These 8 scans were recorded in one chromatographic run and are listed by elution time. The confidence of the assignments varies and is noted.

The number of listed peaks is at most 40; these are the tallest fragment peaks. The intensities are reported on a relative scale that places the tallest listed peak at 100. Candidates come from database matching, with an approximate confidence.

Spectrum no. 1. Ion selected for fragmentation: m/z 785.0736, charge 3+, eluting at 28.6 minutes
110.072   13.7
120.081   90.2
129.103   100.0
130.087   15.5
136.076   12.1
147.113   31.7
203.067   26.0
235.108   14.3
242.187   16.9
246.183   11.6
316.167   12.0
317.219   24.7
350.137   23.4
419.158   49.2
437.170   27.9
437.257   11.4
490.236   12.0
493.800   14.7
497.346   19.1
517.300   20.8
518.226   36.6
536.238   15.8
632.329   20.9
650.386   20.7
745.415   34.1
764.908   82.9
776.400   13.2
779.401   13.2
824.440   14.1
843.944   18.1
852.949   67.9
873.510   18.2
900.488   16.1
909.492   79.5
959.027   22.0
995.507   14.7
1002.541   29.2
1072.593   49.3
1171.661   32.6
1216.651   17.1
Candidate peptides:
1) SDFSVIGTW[Oxidation]KDDIKIDAEAVK | 0.70
Interpreted peaks:
y1-H2O	129.103
imm(F)	120.081
y13-H2O^2+	764.908
y16^2+	909.492
y15^2+	852.949
b4-H2O	419.158
b5-H2O	518.226
y7	745.415
y1	147.113
y18^2+	1002.541
b4	437.170
b2	203.067
y3	317.219
b3	350.137
y17^2+	959.027
y6	632.329
y5	517.300
y8	873.510
y15-H2O^2+	843.944
y11	1216.651
internal IK	242.187
y16-H2O^2+	900.488
b5	536.238
y1-NH3	130.087
y9^2+	493.800
internal FS	235.108
y14^2+	824.440
parent-NH3^3+	779.401
y2	246.183
y8^2+	437.257

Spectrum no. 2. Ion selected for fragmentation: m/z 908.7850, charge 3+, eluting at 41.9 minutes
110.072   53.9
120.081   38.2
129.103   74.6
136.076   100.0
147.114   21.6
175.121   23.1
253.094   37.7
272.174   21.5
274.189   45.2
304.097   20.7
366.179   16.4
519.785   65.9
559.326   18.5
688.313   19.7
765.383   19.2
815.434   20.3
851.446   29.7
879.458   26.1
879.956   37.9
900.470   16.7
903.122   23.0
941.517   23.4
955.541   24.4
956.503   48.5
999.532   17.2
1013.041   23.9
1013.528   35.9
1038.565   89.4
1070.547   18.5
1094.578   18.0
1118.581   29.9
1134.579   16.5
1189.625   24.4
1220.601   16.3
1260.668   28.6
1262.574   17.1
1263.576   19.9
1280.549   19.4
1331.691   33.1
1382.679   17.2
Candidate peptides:
1) HDIYYN[Deamidated]TVDGTLAAAYFYKDLAAK | 0.75
Interpreted peaks:
imm(Y)	136.076
y1-H2O	129.103
imm(H)	110.072
imm(F)	120.081
b2	253.094
y12	1331.691
y9	1118.581
y11	1260.668
y10	1189.625
y8	955.541
y1	147.114
b12-H2O^2+	688.313
b11	1280.549
y17-NH3^2+	900.470
b3	366.179

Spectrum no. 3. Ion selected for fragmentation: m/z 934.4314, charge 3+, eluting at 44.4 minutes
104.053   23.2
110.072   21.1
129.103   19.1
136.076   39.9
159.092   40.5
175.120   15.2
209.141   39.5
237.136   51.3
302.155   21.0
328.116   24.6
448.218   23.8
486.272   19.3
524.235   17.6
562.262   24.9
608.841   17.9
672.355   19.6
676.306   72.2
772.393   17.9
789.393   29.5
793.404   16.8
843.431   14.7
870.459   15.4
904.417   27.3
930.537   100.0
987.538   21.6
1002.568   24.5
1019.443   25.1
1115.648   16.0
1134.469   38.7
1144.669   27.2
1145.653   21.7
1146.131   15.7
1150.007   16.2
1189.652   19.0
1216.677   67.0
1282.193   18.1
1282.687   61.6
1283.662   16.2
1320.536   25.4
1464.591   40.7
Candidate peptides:
1) LGMVTPGLFAWYGSGEDDDINNGSER selected as M+1 | 0.99
Explained intensity: 45% | Residues the ladder does not order: L1-M3, V4-T5, P6-A10, W11-Y12, G13-S14, G15-E16, G23-E25
Interpreted peaks:
y6	676.306
y14	1464.591
imm(W)	159.092
imm(Y)	136.076
y10	1134.469
y7	789.393
y8	904.417
y12	1320.536
y9	1019.443
y5	562.262
y4	448.218
imm(M)	104.053
b10	987.538
b3	302.155
internal PGLFAW	672.355
internal PGLFA	486.272
y21^2+	1150.007
y1	175.120

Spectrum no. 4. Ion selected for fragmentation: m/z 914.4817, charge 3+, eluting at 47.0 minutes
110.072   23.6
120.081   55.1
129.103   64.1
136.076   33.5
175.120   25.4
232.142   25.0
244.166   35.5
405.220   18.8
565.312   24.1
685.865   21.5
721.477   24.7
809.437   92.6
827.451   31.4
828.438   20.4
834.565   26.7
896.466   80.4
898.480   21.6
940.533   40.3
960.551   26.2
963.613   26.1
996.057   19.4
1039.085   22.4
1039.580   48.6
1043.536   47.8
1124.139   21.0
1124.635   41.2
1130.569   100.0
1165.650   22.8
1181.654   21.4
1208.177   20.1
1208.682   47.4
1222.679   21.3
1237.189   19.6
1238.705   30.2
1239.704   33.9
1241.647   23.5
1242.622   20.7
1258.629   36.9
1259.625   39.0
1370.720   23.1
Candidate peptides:
1) LRLPGLALESDGM[Oxidation]LQSFSPFSFVGR selected as M+1 | 0.98
Explained intensity: 50% | Residues the ladder does not order: L1-A7, S10-D11, M13-L14, P19-F20, S21-V23
Interpreted peaks:
y10	1130.569
y7	809.437
y8	896.466
imm(F)	120.081
y9	1043.536
y11 M+1	1259.625
y11	1258.629
b8	834.565
b9	963.613
y1	175.120
y2	232.142
b7	721.477
y5	565.312
parent^2+	1370.720
b11	1165.650
b12	1222.679
y7^2+	405.220

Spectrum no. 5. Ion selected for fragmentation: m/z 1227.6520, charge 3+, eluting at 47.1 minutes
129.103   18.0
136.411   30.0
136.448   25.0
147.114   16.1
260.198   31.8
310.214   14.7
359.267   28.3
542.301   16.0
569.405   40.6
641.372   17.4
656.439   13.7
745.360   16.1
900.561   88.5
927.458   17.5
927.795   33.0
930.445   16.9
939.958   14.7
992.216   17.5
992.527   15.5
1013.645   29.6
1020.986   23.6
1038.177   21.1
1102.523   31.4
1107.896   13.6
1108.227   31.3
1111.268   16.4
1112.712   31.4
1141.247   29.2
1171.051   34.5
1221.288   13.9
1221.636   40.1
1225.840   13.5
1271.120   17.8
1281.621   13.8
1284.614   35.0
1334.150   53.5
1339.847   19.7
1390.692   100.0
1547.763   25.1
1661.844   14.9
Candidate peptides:
1) YADEIDRSALFHAMKEYYHNIVLPFSPIVLK selected as M+1 | 0.90
Explained intensity: 70% | Residues the ladder does not order: Y1-F11, H12-A13, M14-Y17, N20-I21, P24-F25, P27-I28
Interpreted peaks:
b23^2+	1390.692
y8	900.561
b22^2+	1334.150
y5	569.405
parent-NH3^3+	1221.636
b21^2+	1284.614
b19^2+	1171.051
y2	260.198
y10	1112.712
b18^2+	1102.523
y9	1013.645
y3	359.267
b26-NH3^2+	1547.763
b17^2+	1020.986
y12	1339.847
y1-H2O	129.103
internal PFSPIV	641.372
b16-H2O^2+	930.445
y1	147.114
b13^2+	745.360
internal PFSPI	542.301
internal VLP	310.214
b11	1281.621
y6	656.439

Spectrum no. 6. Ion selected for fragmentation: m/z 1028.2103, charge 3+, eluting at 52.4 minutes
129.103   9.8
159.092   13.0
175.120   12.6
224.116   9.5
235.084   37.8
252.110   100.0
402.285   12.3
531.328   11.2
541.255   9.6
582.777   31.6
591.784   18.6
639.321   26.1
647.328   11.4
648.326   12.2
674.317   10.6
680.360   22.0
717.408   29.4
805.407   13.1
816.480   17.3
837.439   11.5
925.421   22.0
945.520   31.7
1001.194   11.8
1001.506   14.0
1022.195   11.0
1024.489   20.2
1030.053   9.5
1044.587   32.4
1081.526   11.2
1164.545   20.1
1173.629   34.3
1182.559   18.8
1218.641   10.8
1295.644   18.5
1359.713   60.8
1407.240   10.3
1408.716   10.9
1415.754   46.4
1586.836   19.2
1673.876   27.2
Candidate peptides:
1) NHPLNAYDVGTLLSGGIWEVEVWEKVR selected as M+1 | 0.99
Explained intensity: 91% | Residues the ladder does not order: N1-H2, P3-A6, Y7-D8, K25-V26
Interpreted peaks:
b2	252.110
y10	1359.713
y25^2+	1415.754
b2-NH3	235.084
y9	1173.629
y8	1044.587
y7	945.520
b11-H2O^2+	582.777
y5	717.408
y14	1673.876
b12-H2O^2+	639.321
y10^2+	680.360
b8	925.421
b9	1024.489
b11-H2O	1164.545
y13	1586.836
b11	1182.559
b11^2+	591.784
b12	1295.644
y6	816.480
b16^2+	805.407
imm(W)	159.092
y1	175.120
y3	402.285
b12^2+	648.326
y14^2+	837.439
b6	647.328
y4	531.328
parent-NH3^3+	1022.195
internal PLNAYD	674.317
y25-NH3^2+	1407.240
b10^2+	541.255
a2	224.116

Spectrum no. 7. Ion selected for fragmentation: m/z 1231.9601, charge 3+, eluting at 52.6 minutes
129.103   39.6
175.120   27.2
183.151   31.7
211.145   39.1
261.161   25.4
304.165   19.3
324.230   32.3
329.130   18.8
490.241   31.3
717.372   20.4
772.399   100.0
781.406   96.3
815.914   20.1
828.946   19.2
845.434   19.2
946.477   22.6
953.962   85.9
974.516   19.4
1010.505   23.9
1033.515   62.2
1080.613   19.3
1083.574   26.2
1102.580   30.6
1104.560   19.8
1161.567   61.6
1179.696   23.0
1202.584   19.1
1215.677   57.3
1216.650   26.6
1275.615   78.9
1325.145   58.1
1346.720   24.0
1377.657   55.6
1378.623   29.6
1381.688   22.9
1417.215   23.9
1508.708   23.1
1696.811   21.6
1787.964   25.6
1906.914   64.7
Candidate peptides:
1) LFLDEKLDAGIMNTIIPLSTMTN[Deamidated]GASTQNLWER | 0.40
Interpreted peaks:
b14-H2O^2+	772.399
b14^2+	781.406
y17^2+	953.962
y17	1906.914
y8	1033.515
y10	1161.567
y24^2+	1325.145
b11	1215.677
y12	1377.657
internal IP	211.145
internal IIP	324.230
internal IP-CO	183.151
y3	490.241
b10	1102.580
y1	175.120
b16	1787.964
b2	261.161
b12	1346.720
y18^2+	1010.505
y13	1508.708
y7	946.477
y5	717.372
y9	1104.560
b8	974.516
y2	304.165
b15-H2O^2+	828.946
y6	845.434

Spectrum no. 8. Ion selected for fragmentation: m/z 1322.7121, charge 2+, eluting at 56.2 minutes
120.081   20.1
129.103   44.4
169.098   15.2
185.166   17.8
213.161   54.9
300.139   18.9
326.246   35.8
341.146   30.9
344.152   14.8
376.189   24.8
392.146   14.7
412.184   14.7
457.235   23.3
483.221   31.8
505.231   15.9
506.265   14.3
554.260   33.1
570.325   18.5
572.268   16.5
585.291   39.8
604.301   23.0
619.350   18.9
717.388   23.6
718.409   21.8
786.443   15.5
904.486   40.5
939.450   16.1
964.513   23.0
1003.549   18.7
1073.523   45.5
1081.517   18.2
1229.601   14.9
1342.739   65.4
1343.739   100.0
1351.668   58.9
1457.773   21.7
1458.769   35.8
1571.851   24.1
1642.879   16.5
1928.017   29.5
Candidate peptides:
1) VLLFDEPTSALDPELVGEVLEVMK selected as M+1 | 0.90
Explained intensity: 57% | Residues the ladder does not order: V1-L2, F4-E6, P7-L11, P13-L15, G17-E18, E21-K24
Interpreted peaks:
y12 M+1	1343.739
y12	1342.739
b2	213.161
y1-H2O	129.103
y8	904.486
internal PTSALD	585.291
b3	326.246
y13 M+1	1458.769
internal LFD	376.189
b6	717.388
y6	718.409
y13	1457.773
imm(F)	120.081
y5	619.350
y9	1003.549
b5-H2O	570.325
a2	185.166
internal LFDE	505.231
internal FDE	392.146
y4	506.265

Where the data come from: Species in the dataset: Nitratidesulfovibrio vulgaris str. Hildenborough and Methanococcus maripaludis S2. Cleavage enzyme: trypsin. The mass spectrometer used was Orbitrap Exploris 480, with HCD as the fragmentation method.